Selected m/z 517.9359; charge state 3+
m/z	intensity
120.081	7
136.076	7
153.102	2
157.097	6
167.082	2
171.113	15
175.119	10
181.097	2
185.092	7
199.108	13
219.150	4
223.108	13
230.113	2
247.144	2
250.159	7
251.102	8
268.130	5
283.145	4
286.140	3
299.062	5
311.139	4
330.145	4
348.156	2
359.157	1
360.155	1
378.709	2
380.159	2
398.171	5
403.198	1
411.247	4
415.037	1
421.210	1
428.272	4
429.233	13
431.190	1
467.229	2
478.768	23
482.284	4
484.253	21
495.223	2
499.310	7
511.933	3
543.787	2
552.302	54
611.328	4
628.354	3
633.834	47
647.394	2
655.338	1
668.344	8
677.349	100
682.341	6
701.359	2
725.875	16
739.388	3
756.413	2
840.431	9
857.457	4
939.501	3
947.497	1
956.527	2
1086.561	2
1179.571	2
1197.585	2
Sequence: TPSYFVTQEAPRR
Certainty: confident
Close rivals: -
PTMs: none
Elemental formula: C69H106N20O21
Theoretical neutral mass: 1550.7841 Da
Precursor error: +1.1 ppm
Share of listed intensity explained: 94%
Protein match: Heparan sulfate glucosamine 3-O-sulfotransferase 2 (HS3ST2, Q9Y278)
Precursor neutral mass: 1550.786 Da
Order not shown by the fragments: P11-R12
Annotation:
120.081 → immonium F
136.076 → immonium Y
157.097 → int(PS-CO)
167.082 → int(PS-H2O)
171.113 → a(2)
175.119 → y(1)
181.097 → b(2)-H2O
185.092 → int(PS)
199.108 → b(2)
219.150 → int(FV-CO)
223.108 → int(SY-CO)
230.113 → int(TQ)
247.144 → int(FV)
250.159 → y(4)^2
251.102 → int(SY)
268.130 → b(3)-H2O
283.145 → int(YF-CO)
286.140 → b(3)
311.139 → int(YF)
330.145 → int(PSY-H2O)
348.156 → int(PSY)
359.157 → int(TQE)
378.709 → y(6)^2
380.159 → int(SYF-H2O)
398.171 → int(SYF)
411.247 → y(3)-NH3
428.272 → y(3)
429.233 → y(7)^2
431.190 → b(4)-H2O
478.768 → y(8)^2
482.284 → y(4)-NH3
484.253 → y(12)^3
495.223 → int(PSYF)
499.310 → y(4)
511.933 → p-H2O^3
543.787 → y(9)-NH3^2
552.302 → y(9)^2
611.328 → y(5)-NH3
628.354 → y(5)
633.834 → y(10)^2
668.344 → y(11)-H2O^2
677.349 → y(11)^2
725.875 → y(12)^2
739.388 → y(6)-NH3
756.413 → y(6)
840.431 → y(7)-NH3
857.457 → y(7)
939.501 → y(8)-NH3
956.527 → y(8)
1086.561 → y(9)-NH3

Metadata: The specimen is from Homo sapiens. Cleavage enzyme: trypsin. The method of fragmentation was HCD.